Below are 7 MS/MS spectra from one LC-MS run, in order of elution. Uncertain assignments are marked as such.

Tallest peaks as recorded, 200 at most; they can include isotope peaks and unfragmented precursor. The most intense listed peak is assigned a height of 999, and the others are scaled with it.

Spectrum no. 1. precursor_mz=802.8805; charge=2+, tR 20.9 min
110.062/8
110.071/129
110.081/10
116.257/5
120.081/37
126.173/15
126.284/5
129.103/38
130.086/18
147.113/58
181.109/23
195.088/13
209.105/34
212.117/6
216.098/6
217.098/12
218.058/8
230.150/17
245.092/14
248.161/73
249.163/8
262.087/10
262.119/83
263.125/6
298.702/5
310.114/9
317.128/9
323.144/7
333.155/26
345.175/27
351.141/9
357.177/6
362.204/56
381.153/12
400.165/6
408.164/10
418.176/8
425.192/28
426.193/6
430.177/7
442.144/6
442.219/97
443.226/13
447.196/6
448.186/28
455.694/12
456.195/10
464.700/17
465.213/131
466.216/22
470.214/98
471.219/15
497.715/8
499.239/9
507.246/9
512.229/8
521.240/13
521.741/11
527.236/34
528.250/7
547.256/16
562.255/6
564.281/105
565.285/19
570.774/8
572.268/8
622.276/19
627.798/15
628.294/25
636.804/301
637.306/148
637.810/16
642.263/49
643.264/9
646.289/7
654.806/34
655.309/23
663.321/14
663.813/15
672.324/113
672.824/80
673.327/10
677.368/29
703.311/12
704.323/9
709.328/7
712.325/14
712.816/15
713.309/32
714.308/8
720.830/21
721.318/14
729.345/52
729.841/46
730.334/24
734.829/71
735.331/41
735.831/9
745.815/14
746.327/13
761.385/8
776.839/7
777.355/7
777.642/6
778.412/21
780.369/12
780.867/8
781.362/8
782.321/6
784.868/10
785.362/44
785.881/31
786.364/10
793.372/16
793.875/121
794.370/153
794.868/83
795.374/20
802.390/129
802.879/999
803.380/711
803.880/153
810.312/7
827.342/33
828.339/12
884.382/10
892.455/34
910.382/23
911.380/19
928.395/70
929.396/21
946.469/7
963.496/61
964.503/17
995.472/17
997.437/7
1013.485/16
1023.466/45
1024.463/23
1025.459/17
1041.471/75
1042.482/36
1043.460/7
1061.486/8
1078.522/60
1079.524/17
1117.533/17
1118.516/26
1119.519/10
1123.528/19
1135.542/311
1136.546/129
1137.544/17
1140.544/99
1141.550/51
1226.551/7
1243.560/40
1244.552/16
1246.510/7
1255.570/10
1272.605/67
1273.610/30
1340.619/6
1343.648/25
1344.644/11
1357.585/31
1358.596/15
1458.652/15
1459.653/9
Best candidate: FNAHGDANTIVCNTK (confidence 0.99)
Formula: C67H105N21O23S
Theoretical neutral mass: 1603.7413 Da
Mass error: +3.2 ppm
Assignments: y1 at 147.113 | y2 at 248.161 | y3 at 362.204 | y4 at 465.213 | y5 at 564.281 | y6 at 677.368 | y7 at 778.412 | y8 at 892.455 | y9 at 963.496 | y10 at 1078.522 | y11 at 1135.542 | y12 at 1272.605 | y12++ at 636.804 | y13 at 1343.648 | y13++ at 672.324 | y14++ at 729.345 | b2 at 262.119 | b3 at 333.155 | b4 at 470.214 | b5 at 527.236 | b6 at 642.263 | b7 at 713.309 | b8 at 827.342 | b9 at 928.395 | b9++ at 464.700 | b10 at 1041.471 | b10++ at 521.240 | b11 at 1140.544 | b11++ at 570.774 | b12 at 1243.560 | b12++ at 622.276 | b13 at 1357.585 | b14 at 1458.652 | y1-H2O at 129.103 | y1-NH3 at 130.086 | y2-H2O at 230.150 | y3-NH3 at 345.175 | y4-H2O at 447.196 | y4-NH3 at 448.186 | y5-NH3 at 547.256 | y7-NH3 at 761.385 | y9-NH3 at 946.469 | y10-NH3 at 1061.486 | y11-H2O at 1117.533 | y11-NH3 at 1118.516 | y12-NH3 at 1255.570 | y12-H2O++ at 627.798 | y12-NH3++ at 628.294 | y13-H2O++ at 663.321 | y13-NH3++ at 663.813 | b2-NH3 at 245.092 | b8-NH3 at 810.312 | b9-H2O at 910.382 | b9-H2O++ at 455.694 | b10-H2O at 1023.466 | b10-H2O++ at 512.229 | b11-NH3 at 1123.528 | b11-NH3++ at 562.255 | b14-H2O++ at 720.830 | b14-NH3++ at 721.318 | a4 at 442.219 | a5 at 499.239 | a10 at 1013.485 | precursor-H2O++ at 793.875 | precursor-NH3++ at 794.370 | precursor++ at 802.879 | int AH-CO at 181.109 | int HG at 195.088 | int AH at 209.105 | int NT at 216.098 | int CN at 218.058 | int HGD at 310.114 | int VCN at 317.128 | int NAH at 323.144 | int AHGD at 381.153 | int VCNT at 418.176 | imm. H at 110.071 | imm. F at 120.081 | y2 isotope at 249.163 | b2 isotope at 263.125 | a4 isotope at 443.226 | b9-H2O++ isotope at 456.195 | y4 isotope at 466.216 | b4 isotope at 471.219 | b10++ isotope at 521.741 | y5 isotope at 565.285 | y12++ isotope at 637.306 | y12++ 2nd isotope at 637.810 | b6 isotope at 643.264 | y13++ isotope at 672.824 | y13++ 2nd isotope at 673.327 | b7 isotope at 714.308 | y14++ isotope at 729.841 | precursor-NH3++ isotope at 794.868 | precursor-NH3++ 2nd isotope at 795.374 | precursor++ isotope at 803.380 | precursor++ 2nd isotope at 803.880 | b8 isotope at 828.339 | b9-H2O isotope at 911.380 | b9 isotope at 929.396 | y9 isotope at 964.503 | b10-H2O isotope at 1024.463 | b10-H2O 2nd isotope at 1025.459 | b10 isotope at 1042.482 | y10 isotope at 1079.524 | y11-NH3 isotope at 1119.519 | y11 isotope at 1136.546 | y11 2nd isotope at 1137.544 | b11 isotope at 1141.550 | y12 isotope at 1273.610 | y13 isotope at 1344.644 | b13 isotope at 1358.596 | b14 isotope at 1459.653

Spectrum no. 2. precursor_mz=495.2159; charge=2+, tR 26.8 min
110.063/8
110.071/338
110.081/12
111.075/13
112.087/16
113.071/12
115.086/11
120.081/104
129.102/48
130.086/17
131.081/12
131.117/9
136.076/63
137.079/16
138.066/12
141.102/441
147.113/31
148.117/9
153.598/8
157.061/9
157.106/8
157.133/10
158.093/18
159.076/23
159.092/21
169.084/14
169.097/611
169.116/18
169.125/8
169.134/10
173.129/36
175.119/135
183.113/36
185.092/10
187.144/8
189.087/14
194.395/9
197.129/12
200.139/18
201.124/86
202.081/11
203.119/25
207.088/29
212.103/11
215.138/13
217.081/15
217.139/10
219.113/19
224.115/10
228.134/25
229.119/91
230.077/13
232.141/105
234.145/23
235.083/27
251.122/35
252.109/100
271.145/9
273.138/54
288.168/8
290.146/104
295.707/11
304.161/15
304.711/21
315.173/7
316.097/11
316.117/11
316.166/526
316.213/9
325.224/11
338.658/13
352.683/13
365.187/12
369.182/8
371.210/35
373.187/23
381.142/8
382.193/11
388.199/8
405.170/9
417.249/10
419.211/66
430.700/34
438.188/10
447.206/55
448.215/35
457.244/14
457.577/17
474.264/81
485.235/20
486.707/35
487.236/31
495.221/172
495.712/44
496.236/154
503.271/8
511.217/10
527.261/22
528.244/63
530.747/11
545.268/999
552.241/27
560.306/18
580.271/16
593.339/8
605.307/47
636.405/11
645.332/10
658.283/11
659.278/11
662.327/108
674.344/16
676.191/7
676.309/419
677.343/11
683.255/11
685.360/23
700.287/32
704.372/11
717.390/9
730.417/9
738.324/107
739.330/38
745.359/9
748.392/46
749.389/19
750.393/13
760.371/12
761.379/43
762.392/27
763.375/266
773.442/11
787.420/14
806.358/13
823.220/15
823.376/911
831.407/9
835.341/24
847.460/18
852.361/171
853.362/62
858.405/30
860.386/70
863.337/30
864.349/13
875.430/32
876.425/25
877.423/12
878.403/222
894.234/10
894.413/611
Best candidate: HNWFDDR (confidence 0.55)
Assignments: y1 at 175.119 | y2 at 290.146 | y3 at 405.170 | y4 at 552.241 | y5 at 738.324 | y6 at 852.361 | b2 at 252.109 | b3 at 438.188 | b5 at 700.287 | y1-NH3 at 158.093 | y6-NH3 at 835.341 | b2-NH3 at 235.083 | b5-NH3 at 683.255 | a2 at 224.115 | imm. H at 110.071 | imm. R-NH3 at 112.087 | imm. F at 120.081 | imm. W at 159.092 | imm. H isotope at 111.075 | y5 isotope at 739.330 | y6 isotope at 853.362

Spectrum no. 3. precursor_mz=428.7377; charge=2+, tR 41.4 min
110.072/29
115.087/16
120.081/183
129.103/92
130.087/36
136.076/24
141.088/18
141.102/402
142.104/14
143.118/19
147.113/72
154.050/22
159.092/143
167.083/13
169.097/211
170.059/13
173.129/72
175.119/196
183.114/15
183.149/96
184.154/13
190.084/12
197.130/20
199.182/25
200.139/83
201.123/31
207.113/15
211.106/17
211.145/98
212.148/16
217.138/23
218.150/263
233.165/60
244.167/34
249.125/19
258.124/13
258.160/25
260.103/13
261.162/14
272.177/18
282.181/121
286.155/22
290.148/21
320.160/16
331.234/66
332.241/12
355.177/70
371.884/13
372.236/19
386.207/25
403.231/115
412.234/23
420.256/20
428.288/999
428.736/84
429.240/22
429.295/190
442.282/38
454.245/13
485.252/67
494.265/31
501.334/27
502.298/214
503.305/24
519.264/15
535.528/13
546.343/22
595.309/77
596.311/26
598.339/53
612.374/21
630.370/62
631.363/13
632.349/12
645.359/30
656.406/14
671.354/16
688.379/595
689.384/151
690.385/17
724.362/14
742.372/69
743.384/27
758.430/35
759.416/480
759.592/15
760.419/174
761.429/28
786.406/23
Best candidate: PAWVLDR (confidence 0.99)
Formula: C40H61N11O10
Theoretical neutral mass: 855.4603 Da
Mass error: +0.7 ppm
Assignments: y1 at 175.119 | y2 at 290.148 | y3 at 403.231 | y4 at 502.298 | y5 at 688.379 | y6 at 759.416 | b2 at 169.097 | b3 at 355.177 | b4 at 454.245 | y3-NH3 at 386.207 | y5-NH3 at 671.354 | a2 at 141.102 | precursor++ at 428.736 | int AW at 258.124 | int WV-CO at 258.160 | int WV at 286.155 | imm. W at 159.092 | a2 isotope at 142.104 | precursor++ isotope at 429.240 | y4 isotope at 503.305 | y5 isotope at 689.384 | y5 2nd isotope at 690.385 | y6 isotope at 760.419 | y6 2nd isotope at 761.429

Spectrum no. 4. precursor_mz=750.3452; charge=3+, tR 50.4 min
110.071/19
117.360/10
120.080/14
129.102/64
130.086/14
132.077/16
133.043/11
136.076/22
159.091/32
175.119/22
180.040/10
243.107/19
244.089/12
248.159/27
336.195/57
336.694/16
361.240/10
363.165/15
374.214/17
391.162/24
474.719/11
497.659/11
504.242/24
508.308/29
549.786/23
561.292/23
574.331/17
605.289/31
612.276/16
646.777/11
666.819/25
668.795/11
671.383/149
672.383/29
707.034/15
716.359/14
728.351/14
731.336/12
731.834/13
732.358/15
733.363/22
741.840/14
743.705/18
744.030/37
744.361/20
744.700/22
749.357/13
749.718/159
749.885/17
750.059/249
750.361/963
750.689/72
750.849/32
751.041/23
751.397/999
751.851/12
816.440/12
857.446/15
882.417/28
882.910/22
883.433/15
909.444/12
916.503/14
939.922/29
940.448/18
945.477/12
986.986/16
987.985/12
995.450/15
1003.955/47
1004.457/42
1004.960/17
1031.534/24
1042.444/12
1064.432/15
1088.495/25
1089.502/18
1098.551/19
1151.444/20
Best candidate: NQQDGQLEESPGSWPGAGTIR plus a sodium ion in place of a proton (+21.982 Da), site not determined (confidence 0.40)
Assignments: y1 at 175.119 | y6 at 574.331 | y7 at 671.383 | y7++ at 336.195 | y8 at 857.446 | y11 at 1098.551 | y11++ at 549.786 | y17++ at 882.417 | y18++ at 939.922 | y19++ at 1003.955 | b2 at 243.107 | b9 at 1064.432 | b10 at 1151.444 | y19-NH3++ at 995.450 | imm. W at 159.091 | y7++ isotope at 336.694 | y7 isotope at 672.383 | y19++ isotope at 1004.457 | y19++ 2nd isotope at 1004.960

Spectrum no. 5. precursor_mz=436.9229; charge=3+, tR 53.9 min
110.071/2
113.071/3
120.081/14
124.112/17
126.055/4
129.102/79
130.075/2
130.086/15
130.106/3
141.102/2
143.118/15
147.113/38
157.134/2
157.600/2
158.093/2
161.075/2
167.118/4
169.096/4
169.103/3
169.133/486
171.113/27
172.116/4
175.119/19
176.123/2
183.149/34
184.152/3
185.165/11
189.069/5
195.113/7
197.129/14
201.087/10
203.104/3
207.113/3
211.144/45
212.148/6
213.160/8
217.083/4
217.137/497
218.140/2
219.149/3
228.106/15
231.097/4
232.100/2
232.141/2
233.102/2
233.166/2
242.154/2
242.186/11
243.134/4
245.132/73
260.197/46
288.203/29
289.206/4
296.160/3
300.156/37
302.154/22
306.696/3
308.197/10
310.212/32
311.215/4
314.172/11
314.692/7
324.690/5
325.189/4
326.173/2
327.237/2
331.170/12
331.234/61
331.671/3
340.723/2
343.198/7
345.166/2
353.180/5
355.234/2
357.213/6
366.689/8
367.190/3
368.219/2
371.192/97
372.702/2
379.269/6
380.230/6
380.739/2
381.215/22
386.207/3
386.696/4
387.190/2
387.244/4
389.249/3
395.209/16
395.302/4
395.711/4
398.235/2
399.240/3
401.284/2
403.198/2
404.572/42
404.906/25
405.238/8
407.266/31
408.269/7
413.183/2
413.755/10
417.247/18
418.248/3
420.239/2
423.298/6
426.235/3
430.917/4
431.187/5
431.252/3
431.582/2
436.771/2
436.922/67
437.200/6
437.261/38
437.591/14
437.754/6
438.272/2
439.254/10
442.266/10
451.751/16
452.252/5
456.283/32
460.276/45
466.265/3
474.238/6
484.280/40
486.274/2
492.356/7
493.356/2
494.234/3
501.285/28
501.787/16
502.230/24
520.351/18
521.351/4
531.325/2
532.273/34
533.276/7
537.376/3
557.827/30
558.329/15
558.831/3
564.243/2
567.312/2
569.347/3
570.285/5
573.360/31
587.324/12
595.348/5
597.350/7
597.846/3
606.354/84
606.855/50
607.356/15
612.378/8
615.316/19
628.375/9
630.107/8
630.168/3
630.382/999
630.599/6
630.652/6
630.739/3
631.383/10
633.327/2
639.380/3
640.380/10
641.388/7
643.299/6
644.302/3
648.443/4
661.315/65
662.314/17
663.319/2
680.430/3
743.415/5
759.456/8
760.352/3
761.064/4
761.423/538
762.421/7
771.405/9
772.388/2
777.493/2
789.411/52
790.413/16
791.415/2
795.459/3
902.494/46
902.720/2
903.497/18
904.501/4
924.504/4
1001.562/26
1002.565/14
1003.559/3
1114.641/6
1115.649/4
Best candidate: PPLVIKEDEIR (confidence 0.90)
Formula: C59H101N15O18
Theoretical neutral mass: 1307.7449 Da
Mass error: +1.5 ppm
Assignments: y1 at 175.119 | y2 at 288.203 | y3 at 417.247 | y4 at 532.273 | y5 at 661.315 | y6 at 789.411 | y6++ at 395.209 | y7 at 902.494 | y7++ at 451.751 | y8 at 1001.562 | y8++ at 501.285 | y9 at 1114.641 | y9++ at 557.827 | y10++ at 606.354 | y10+++ at 404.572 | b2 at 195.113 | b3 at 308.197 | b4 at 407.266 | b5 at 520.351 | b6 at 648.443 | b7 at 777.493 | b7++ at 389.249 | y1-NH3 at 158.093 | y5-H2O at 643.299 | y6-H2O at 771.405 | y6-NH3 at 772.388 | y6-H2O++ at 386.207 | y6-NH3++ at 386.696 | y10-H2O++ at 597.350 | a2 at 167.118 | a4 at 379.269 | a5 at 492.356 | precursor-H2O+++ at 430.917 | precursor+++ at 436.922 | y1 isotope at 176.123 | y2 isotope at 289.206 | y6++ isotope at 395.711 | y10+++ isotope at 404.906 | y10+++ 2nd isotope at 405.238 | b4 isotope at 408.269 | y3 isotope at 418.248 | precursor-H2O+++ isotope at 431.252 | precursor+++ isotope at 437.261 | precursor+++ 2nd isotope at 437.591 | y7++ isotope at 452.252 | a5 isotope at 493.356 | y8++ isotope at 501.787 | b5 isotope at 521.351 | y4 isotope at 533.276 | y9++ isotope at 558.329 | y9++ 2nd isotope at 558.831 | y10++ isotope at 606.855 | y10++ 2nd isotope at 607.356 | y5-H2O isotope at 644.302 | y5 isotope at 662.314 | y5 2nd isotope at 663.319 | y6 isotope at 790.413 | y6 2nd isotope at 791.415 | y7 isotope at 903.497 | y7 2nd isotope at 904.501 | y8 isotope at 1002.565 | y9 isotope at 1115.649

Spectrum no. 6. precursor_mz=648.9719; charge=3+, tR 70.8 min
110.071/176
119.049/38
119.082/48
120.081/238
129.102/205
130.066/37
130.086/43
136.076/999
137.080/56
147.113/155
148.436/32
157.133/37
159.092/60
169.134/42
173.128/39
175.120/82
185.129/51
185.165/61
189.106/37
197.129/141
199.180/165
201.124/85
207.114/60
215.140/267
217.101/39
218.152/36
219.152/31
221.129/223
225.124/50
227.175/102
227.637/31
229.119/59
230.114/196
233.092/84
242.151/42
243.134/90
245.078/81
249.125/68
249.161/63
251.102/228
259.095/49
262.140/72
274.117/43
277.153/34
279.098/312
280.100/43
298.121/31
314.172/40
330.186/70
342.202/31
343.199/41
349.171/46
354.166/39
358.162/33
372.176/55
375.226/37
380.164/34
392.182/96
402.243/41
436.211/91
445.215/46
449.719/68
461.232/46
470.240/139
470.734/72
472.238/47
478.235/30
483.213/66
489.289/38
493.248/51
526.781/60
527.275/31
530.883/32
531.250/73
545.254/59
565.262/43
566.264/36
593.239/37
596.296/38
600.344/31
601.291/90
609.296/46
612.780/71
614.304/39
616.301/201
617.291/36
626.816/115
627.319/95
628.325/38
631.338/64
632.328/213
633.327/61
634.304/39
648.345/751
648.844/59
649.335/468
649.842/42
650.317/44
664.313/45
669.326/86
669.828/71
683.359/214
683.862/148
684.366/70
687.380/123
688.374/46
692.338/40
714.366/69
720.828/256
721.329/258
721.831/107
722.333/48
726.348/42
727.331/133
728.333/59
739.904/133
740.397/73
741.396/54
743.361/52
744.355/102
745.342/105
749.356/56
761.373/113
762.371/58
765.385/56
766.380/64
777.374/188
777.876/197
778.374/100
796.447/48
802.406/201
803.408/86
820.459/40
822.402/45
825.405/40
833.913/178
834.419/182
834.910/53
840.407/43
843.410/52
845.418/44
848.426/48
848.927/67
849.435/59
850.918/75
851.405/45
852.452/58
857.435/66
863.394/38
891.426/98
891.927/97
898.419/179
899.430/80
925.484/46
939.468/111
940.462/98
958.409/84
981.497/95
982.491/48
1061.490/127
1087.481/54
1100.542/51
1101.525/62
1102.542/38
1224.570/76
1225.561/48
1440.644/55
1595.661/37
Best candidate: YDLLCLYYHEPVSSDK (confidence 0.99)
Formula: C89H129N19O28S
Theoretical neutral mass: 1943.8975 Da
Mass error: -1.9 ppm
Assignments: y1 at 147.113 | y2 at 262.140 | y3 at 349.171 | y4 at 436.211 | y6 at 632.328 | y7 at 761.373 | y8 at 898.419 | y8++ at 449.719 | y9 at 1061.490 | y9++ at 531.250 | y10 at 1224.570 | y10++ at 612.780 | y11++ at 669.326 | y12 at 1440.644 | y12++ at 720.828 | y13++ at 777.374 | y14++ at 833.913 | y15++ at 891.426 | b2 at 279.098 | b3 at 392.182 | y1-H2O at 129.102 | y1-NH3 at 130.086 | y7-H2O at 743.361 | y7-H2O++ at 372.176 | y14-NH3++ at 825.405 | a2 at 251.102 | int LLC at 330.186 | int DLL at 342.202 | int CLY at 380.164 | int DLLC at 445.215 | int LCLY at 493.248 | int YYHE at 593.239 | imm. H at 110.071 | imm. Y at 136.076 | imm. Y isotope at 137.080 | b2 isotope at 280.100 | y6 isotope at 633.327 | y11++ isotope at 669.828 | y12++ isotope at 721.329 | y12++ 2nd isotope at 721.831 | y12++ 3rd isotope at 722.333 | y7 isotope at 762.371 | y13++ isotope at 777.876 | y13++ 2nd isotope at 778.374 | y14++ isotope at 834.419 | y15++ isotope at 891.927 | y8 isotope at 899.430

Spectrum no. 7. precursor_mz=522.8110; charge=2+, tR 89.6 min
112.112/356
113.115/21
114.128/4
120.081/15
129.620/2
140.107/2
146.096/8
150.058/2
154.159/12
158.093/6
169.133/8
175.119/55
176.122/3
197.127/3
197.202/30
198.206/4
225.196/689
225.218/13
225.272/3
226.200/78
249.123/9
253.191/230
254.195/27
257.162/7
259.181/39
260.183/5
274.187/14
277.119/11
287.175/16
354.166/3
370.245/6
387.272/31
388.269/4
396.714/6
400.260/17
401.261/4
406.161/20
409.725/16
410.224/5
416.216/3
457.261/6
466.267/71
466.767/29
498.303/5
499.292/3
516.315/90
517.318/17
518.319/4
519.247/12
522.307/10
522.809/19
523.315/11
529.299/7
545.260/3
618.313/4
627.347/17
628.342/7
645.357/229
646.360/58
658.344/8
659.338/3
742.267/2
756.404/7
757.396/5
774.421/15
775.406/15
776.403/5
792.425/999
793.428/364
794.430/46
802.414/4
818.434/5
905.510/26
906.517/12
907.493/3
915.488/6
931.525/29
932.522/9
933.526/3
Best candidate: [Delta:H(2)C(2)]-LLFEELVR (confidence 0.50)
Assignments: y1 at 175.119 | y2 at 274.187 | y3 at 387.272 | y4 at 516.315 | y5 at 645.357 | y6 at 792.425 | y6++ at 396.714 | y7 at 905.510 | b1 at 140.107 | b2 at 253.191 | b3 at 400.260 | b4 at 529.299 | b5 at 658.344 | y1-NH3 at 158.093 | y2-NH3 at 257.162 | y3-NH3 at 370.245 | y4-H2O at 498.303 | y4-NH3 at 499.292 | y5-H2O at 627.347 | y6-H2O at 774.421 | y6-NH3 at 775.406 | a1 at 112.112 | a2 at 225.196 | precursor++ at 522.809 | int FE-CO at 249.123 | int FE at 277.119 | int FEE at 406.161 | int LFEE at 519.247 | imm. F at 120.081 | a1 isotope at 113.115 | y1 isotope at 176.122 | a2 isotope at 226.200 | b2 isotope at 254.195 | b3 isotope at 401.261 | y4 isotope at 517.318 | y4 2nd isotope at 518.319 | precursor++ isotope at 523.315 | y5 isotope at 646.360 | y6-NH3 isotope at 776.403 | y6 isotope at 793.428 | y6 2nd isotope at 794.430 | y7 isotope at 906.517

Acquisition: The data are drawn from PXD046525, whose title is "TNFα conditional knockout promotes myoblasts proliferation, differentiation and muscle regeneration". Taxon: Mus musculus. Sample details: material: primary myoblasts; genotype: floxed control (Tnf flox); time: 2 days differentiation; extract: cytoplasmic protein fraction. Digestion enzyme: trypsin. Which instrument and fragmentation? Orbitrap Exploris 480 and HCD.